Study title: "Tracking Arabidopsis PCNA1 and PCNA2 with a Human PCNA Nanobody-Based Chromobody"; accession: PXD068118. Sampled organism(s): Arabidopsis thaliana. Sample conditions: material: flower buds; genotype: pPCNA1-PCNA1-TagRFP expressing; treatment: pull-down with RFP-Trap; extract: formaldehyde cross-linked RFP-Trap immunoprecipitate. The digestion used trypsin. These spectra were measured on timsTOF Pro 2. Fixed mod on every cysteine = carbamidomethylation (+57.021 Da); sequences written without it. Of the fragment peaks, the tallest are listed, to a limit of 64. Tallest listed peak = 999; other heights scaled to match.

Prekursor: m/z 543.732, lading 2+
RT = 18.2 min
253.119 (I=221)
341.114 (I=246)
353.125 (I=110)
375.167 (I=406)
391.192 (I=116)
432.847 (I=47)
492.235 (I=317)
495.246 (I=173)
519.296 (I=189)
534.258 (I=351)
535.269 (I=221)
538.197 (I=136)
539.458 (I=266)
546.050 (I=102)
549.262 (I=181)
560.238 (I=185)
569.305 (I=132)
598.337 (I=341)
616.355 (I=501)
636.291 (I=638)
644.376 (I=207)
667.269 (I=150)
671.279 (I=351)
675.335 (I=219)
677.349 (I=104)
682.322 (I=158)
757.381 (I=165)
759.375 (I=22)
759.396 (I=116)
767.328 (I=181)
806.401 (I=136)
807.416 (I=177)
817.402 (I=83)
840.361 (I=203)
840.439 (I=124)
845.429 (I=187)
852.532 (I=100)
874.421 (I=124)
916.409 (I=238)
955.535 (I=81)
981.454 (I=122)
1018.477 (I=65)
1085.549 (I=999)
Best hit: GDFMSGTTDR (prob. 0.99)
Mods: none; Monoisotopic mass: 1085.4448 Da; Explained intensity: 21%; Backbone bonds with an ion: 5 of 9; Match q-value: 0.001
Ions assigned: 391.19 [y3 +TDR] | 492.24 [y4 +T] | 549.26 [y5 +G] | 636.29 [y6 +S] | 767.33 [y7 +M] | 538.20 [b5] | 375.17 [y7-H2O++]